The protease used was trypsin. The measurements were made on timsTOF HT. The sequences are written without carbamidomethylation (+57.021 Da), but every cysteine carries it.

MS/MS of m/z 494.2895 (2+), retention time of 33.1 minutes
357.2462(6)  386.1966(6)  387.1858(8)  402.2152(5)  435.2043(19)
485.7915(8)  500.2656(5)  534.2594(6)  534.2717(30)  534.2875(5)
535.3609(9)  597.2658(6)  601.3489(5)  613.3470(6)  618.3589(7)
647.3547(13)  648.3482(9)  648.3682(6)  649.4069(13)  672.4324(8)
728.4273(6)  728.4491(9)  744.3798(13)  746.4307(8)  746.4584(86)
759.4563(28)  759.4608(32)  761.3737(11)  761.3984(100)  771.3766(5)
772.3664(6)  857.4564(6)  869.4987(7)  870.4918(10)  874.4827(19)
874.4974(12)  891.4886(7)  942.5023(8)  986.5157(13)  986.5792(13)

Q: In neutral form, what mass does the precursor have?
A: The value is 986.564 Da, the product of (m/z − 1.00728) and 2.

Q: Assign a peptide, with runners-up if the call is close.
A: ILNIVCGAK
Estimated probability: 99%
Other possibilities: -

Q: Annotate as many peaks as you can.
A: 435.2043 (y4); 534.2717 (y5); 535.3609 (b5-H2O); 647.3547 (y6); 761.3984 (y7); 857.4564 (y8-NH3); 874.4827 (y8)

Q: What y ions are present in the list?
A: y4, y5, y6, y7 and y8.

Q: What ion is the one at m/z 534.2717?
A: m/z 534.2717 is labelled y5, which refers to the last 5 residues (VCGAK), charge 1+.